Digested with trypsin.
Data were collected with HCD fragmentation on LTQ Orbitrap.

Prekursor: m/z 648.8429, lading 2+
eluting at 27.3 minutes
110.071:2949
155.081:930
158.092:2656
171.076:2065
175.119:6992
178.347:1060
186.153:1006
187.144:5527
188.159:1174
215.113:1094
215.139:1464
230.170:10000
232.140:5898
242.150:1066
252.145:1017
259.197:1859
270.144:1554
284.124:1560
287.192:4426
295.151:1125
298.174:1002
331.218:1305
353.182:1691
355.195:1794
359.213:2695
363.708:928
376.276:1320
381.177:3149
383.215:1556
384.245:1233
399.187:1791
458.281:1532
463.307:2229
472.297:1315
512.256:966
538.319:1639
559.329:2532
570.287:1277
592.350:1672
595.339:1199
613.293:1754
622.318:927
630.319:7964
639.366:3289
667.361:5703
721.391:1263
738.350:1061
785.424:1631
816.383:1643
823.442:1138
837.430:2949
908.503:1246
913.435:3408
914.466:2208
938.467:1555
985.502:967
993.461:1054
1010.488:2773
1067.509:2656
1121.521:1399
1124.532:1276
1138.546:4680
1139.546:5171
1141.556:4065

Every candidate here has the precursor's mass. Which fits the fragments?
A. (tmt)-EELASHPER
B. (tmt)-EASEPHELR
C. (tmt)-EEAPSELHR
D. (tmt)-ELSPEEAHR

The answer is D. Matched b and y ions: 3 for A, 3 for B, 4 for C and 11 for D.

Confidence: 99%
Fragment assignments: 175.119: y1 +R, 383.215: y3 +AH, 512.256: y4 +E, 738.350: y6 +PE, 938.467: y8 +LS, 359.213: b1 +(tmt)-E, 472.297: b2 +L, 559.329: b3 +S, 785.424: b5 +PE, 914.466: b6 +E, 985.502: b7 +A, 158.092: y1-NH3, 295.151: y2-NH3, 331.218: a1, 298.174: int(LSP), 110.071: H immonium, 230.170: whole tag